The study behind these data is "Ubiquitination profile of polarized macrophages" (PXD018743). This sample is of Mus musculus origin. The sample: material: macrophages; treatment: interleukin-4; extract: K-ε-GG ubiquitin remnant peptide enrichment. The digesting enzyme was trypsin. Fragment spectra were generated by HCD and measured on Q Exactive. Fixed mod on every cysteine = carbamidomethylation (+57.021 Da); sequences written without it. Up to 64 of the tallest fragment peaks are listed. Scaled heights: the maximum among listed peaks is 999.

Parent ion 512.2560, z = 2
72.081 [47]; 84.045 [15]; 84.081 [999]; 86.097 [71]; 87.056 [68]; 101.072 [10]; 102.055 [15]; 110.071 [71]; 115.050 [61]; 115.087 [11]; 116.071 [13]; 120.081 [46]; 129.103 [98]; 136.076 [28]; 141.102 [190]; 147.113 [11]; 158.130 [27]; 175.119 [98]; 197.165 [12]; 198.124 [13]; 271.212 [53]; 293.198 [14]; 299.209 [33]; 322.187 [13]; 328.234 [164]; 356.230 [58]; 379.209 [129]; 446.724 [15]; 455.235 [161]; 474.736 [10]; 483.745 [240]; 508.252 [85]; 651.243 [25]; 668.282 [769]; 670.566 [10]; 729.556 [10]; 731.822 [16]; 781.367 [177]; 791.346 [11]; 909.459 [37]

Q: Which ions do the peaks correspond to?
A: y5 at 668.282; y6 at 781.367; a2 at 328.234; y3 at 379.209; y1 at 175.119; y4 at 508.252; immonium L/I at 86.097; b2 at 356.230; immonium F at 120.081; immonium E at 102.055; immonium E-H2O at 84.045; y2 at 322.187

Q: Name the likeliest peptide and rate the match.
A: K[GG]ICEGFR - 0.99